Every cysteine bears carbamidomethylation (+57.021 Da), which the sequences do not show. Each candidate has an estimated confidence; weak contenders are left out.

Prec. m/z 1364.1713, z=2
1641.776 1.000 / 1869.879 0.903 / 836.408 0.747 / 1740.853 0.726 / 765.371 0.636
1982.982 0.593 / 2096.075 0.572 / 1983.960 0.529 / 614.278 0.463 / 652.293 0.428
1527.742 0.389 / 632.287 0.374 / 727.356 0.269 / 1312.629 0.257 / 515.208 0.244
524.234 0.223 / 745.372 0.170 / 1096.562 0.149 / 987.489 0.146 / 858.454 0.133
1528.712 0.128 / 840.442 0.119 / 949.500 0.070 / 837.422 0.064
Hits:
1) TDGTSAVLLEVNSQTDFLALQDDFK (99%)
Mods: none
Elemental formula: C119H187N29O44
Mass error: -0.2 ppm
Share of listed intensity explained: 92%
Bond coverage: 13 of 24
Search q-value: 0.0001
Source protein: Elongation factor Ts (tsf, Q88MH9)
Residues: 66-90
Residues whose order the peaks leave open: T1-V7, S13-Q14, T15-D16, D22-K25
Identified fragments:
1641.776 1.000 = y14+ / 1869.879 0.903 = y16+ / 836.408 0.747 = y7+ / 1740.853 0.726 = y15+ / 765.371 0.636 = y6+
1982.982 0.593 = y17+ / 2096.075 0.572 = y18+ / 1983.960 0.529 = ? / 614.278 0.463 = b7-H2O+ / 652.293 0.428 = y5+
1527.742 0.389 = y13+ / 632.287 0.374 = b7+ / 727.356 0.269 = b8-H2O+ / 1312.629 0.257 = y11+ / 515.208 0.244 = b6-H2O+
524.234 0.223 = y4+ / 745.372 0.170 = b8+ / 1096.562 0.149 = y9+ / 987.489 0.146 = b10+ / 858.454 0.133 = b9+
1528.712 0.128 = ? / 840.442 0.119 = b9-H2O+ / 949.500 0.070 = y8+ / 837.422 0.064 = ?

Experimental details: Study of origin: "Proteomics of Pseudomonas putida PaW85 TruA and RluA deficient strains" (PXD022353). Taxonomy: Pseudomonas putida KT2440. Experimental condition: strain: PaW85 (KT2440 isogenic); material: whole cells; genotype: truA deletion; medium: M9 glucose + casamino acids; time: mid-log phase. Protease: trypsin. Acquisition instrument: LTQ Orbitrap XL.